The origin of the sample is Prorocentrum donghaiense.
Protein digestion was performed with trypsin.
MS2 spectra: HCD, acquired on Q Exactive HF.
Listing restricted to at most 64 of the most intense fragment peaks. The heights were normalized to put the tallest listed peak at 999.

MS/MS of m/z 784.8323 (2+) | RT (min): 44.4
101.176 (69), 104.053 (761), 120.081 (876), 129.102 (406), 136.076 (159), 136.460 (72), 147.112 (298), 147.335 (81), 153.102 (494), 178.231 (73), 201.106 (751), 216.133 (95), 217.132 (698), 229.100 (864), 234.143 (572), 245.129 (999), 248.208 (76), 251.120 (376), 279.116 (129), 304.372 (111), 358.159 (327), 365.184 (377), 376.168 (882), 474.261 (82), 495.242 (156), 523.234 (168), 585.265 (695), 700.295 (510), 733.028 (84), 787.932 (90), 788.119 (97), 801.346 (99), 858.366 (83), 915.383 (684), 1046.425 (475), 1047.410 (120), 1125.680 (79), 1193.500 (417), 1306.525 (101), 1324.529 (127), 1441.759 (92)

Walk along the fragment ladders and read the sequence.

The precursor has m/z 784.8323 and charge 2+, which gives a neutral mass of 1567.650 Da.

y series, reading in from the C-terminus, initial value water plus a proton (19.018):
y1 147.112: +128.094 = K
y2 234.143: +87.031 = S
y3 365.184: +131.041 = M
y5 585.265: +220.081 = a gap that may be G + Y (this step gives no order)
y6 700.295: +115.030 = perhaps D
y7 801.346: +101.051 = T
y8 858.366: +57.020 = G
y9 915.383: +57.017 = G
y10 1046.425: +131.042 = M
y11 1193.500: +147.075 = F
y12 1324.529: +131.029 = M
Intact peptide (MH+) less the final y ion: 244.13 = a gap that may be F + P, or L/I + M (this step gives no order)

b ladder as read from the N-terminus, with a proton (1.007) as the base:
b2 245.129: +244.122 = a gap that may be F + P, or L/I + M (this step gives no order)
b3 376.168: +131.039 = M
b4 523.234: +147.066 = F

What the steps support is {244.122}MFMGGT{115.030}{220.081}MSK; they leave the rest open.

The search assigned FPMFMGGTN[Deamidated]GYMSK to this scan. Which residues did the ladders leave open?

- FP: calculated 244.121, observed 244.122
- N[Deamidated]: calculated 115.027, observed 115.030
- GY: calculated 220.085, observed 220.081
Whole peptide: calculated 1567.651 Da, measured 1567.650.

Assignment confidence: 0.99
Fragment matches:
ion	m/z
y(1) +K	147.112
y(2) +S	234.143
y(3) +M	365.184
y(5) +GY	585.265
y(6) +N[Deamidated]	700.295
y(7) +T	801.346
y(8) +G	858.366
y(9) +G	915.383
y(10) +M	1046.425
y(11) +F	1193.500
y(12) +M	1324.529
b(2) +FP	245.129
b(3) +M	376.168
b(4) +F	523.234
y(1)-H2O	129.102
y(2)-H2O	216.133
y(12)-H2O	1306.525
b(3)-H2O	358.159
a(2)	217.132
a(4)	495.242
int(PM-CO)	201.106
int(PM)	229.100
int(MF-CO)	251.120
int(MF)	279.116
Imm-M	104.053
Imm-F	120.081
Imm-Y	136.076